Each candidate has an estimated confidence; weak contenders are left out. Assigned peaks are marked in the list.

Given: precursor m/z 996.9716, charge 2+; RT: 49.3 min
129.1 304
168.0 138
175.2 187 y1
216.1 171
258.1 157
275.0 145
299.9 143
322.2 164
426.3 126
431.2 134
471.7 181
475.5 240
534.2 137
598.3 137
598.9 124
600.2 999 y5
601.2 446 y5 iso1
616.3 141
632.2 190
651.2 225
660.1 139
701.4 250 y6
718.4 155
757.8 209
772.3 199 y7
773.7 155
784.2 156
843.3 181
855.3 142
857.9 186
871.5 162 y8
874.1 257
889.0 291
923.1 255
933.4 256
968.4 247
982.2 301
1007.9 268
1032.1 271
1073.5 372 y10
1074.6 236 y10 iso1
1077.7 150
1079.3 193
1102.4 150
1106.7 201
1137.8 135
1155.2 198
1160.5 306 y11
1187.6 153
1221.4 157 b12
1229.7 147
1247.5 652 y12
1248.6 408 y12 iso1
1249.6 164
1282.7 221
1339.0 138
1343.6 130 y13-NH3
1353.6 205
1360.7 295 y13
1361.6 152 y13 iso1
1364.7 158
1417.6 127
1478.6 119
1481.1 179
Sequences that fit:
#1 NQDGAM[Oxidation]LSSSDVATPSLQR: 99%
Chemical formula: C79H133N25O33S; Mass error: +3.4 ppm; Matched intensity: 36%; Bond coverage: 9 of 18; Residues whose order the peaks leave open: N1-M6, S10-D11, P15-Q18

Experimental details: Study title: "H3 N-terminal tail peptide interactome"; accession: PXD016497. The origin of the sample is Xenopus laevis. Sample details: material: egg extract; extract: biotinylated H3.3 N-terminal tail peptide pull-down, streptavidin beads. enzyme=trypsin. Fragmentation: HCD; instrument: Orbitrap Fusion. Expect fragment mass errors of up to 0.5 m/z.